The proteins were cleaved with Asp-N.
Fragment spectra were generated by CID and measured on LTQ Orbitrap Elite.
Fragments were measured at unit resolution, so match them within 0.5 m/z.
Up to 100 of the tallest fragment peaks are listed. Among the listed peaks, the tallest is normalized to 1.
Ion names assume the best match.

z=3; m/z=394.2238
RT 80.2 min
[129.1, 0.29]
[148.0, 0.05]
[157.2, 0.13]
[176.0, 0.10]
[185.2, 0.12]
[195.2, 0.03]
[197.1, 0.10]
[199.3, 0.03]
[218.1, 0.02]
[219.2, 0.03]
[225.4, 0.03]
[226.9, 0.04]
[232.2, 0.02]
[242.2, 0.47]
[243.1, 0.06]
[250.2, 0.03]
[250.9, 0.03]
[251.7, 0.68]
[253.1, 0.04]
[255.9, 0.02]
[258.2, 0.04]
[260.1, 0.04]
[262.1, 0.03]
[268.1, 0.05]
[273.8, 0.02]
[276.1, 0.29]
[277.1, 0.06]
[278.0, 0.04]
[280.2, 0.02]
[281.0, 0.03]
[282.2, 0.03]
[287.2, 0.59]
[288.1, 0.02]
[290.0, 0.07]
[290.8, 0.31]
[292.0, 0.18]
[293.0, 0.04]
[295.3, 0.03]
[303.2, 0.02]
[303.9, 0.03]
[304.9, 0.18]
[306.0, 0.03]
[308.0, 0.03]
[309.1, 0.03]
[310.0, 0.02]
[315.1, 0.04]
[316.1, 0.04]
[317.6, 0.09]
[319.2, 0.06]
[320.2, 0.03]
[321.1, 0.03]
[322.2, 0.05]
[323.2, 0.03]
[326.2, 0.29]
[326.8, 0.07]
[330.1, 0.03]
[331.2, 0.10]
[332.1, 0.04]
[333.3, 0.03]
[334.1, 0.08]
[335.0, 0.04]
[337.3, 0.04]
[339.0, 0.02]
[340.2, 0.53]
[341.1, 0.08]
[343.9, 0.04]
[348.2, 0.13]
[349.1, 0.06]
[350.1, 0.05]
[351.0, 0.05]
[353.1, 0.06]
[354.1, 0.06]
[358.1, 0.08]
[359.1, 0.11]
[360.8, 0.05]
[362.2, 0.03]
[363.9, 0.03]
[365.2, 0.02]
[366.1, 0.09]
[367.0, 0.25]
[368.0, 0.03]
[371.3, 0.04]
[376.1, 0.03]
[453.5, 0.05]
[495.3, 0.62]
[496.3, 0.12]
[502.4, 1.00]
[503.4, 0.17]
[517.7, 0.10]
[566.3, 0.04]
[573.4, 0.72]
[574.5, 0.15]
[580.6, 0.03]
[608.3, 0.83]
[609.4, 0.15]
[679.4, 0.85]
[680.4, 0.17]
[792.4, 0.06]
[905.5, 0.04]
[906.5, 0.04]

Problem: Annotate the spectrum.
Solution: y4++ (251.7), b2 (253.1), y2-H2O (258.2), y2 (276.1), y5++ (287.2), b5++ (304.9), b6-H2O++ (331.2), b6++ (340.2), y3-H2O (371.3), b4 (495.3), b4 13C (496.3), y4 (502.4), y4 13C (503.4), b9++ (517.7), y5 (573.4), y5 13C (574.5), b5 (608.3), b5 13C (609.4), b6 (679.4), b6 13C (680.4), b7 (792.4), b8 (905.5)

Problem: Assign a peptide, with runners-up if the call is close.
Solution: DHELLAIIKE
Match confidence: 99%

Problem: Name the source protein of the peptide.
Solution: 10 kDa heat shock protein, mitochondrial (hsp10, O59804), residues 95 to 104.

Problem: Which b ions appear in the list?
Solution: b2, b4, b5, b6, b7, b8 and b9.

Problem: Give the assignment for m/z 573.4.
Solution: m/z 573.4 is assigned as y5, that is, the last 5 residues (AIIKE), charge 1+.